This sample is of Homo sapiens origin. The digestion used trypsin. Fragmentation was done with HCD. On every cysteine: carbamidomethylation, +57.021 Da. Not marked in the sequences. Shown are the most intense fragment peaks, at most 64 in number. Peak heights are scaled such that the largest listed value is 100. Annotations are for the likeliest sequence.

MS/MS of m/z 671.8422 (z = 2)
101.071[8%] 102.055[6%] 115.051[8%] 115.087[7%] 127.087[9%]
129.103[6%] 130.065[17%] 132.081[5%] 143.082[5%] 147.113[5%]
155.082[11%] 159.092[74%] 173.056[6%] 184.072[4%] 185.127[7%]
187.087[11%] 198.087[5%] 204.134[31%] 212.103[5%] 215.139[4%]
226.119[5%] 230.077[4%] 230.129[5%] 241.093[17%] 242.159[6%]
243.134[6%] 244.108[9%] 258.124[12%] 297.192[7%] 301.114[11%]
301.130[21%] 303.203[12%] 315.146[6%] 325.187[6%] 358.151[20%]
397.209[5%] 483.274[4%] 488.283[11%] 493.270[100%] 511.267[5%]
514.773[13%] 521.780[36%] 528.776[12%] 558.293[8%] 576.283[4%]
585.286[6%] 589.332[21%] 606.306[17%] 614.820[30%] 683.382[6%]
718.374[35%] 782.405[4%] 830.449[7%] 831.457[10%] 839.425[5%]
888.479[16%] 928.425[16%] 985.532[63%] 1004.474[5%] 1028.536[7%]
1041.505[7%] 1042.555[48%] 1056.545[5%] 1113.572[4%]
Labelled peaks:
147.113 y_1
204.134 y_2
303.203 y_3
488.283 y_5
589.332 y_6
718.374 y_7
831.457 y_8
888.479 y_9
985.532 y_10
493.270 y_10++
1042.555 y_11
521.780 y_11++
614.820 y_12++
115.051 b_1
301.130 b_2
358.151 b_3
129.103 y_1-H2O
606.306 y_12-NH3++
127.087 internal-GP-CO
155.082 internal-GP
212.103 internal-GPG
215.139 internal-LE-CO
243.134 internal-LE
244.108 internal-WG
325.187 internal-GPGL
397.209 internal-PGLE
101.071 imm(Q)
102.055 imm(E)
159.092 imm(W)
Match: [Carbamyl]-AWGPGLETGQVGK
How sure: 0.99
Alternatives: none close
Modifications: carbamylation on the N-terminus; Elemental formula: C59H91N17O19; Calculated mass: 1341.6677 Da; Precursor error: +1.6 ppm; Share of listed intensity explained: 71%; Protein: Filamin-C (FLNC, Q14315); Species: Homo sapiens; Measured neutral mass: 1341.670 Da; Order not shown by the fragments: G9-Q10